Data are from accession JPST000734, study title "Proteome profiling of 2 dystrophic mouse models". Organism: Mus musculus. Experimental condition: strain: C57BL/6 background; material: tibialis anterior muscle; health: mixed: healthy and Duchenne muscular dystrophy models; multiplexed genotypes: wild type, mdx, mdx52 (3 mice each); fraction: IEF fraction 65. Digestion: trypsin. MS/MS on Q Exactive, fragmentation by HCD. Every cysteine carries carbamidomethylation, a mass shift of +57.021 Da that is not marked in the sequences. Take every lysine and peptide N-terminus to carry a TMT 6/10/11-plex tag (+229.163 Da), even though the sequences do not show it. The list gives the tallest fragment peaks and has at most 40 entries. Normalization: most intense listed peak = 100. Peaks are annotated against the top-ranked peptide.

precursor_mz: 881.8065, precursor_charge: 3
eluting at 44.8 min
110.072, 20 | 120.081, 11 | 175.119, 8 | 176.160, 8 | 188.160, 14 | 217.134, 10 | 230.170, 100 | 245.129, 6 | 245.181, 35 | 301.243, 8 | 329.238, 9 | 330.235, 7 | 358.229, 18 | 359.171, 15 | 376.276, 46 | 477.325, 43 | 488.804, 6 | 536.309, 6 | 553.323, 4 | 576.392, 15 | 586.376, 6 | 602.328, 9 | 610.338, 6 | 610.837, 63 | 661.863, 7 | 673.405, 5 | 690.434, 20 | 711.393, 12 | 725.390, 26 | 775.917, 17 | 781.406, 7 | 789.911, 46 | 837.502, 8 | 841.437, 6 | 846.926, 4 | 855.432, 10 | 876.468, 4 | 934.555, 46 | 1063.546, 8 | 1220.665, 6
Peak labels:
mz,ion
376.276,y1
477.325,y2
576.392,y3
690.434,y4
837.502,y5
934.555,y6
358.229,b1
488.804,b4++
553.323,b5++
1220.665,b6
610.837,b6++
725.390,b8++
789.911,b9++
855.432,b10++
673.405,y4-NH3
602.328,b6-NH3++
846.926,b10-NH3++
330.235,a1
217.134,int(PF-CO)
245.129,int(PF)
359.171,int(PFN)
120.081,F immonium
230.170,intact tag
Top hit: QFNKEDTQEMPFNVTK (secure)
Mods: only the fixed ones; Theoretical neutral mass: 2642.3983 Da; Mass error: -0.2 ppm; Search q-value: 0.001; Neutral mass: 2642.398 Da; Order not shown by the fragments: F2-K4, T7-Q8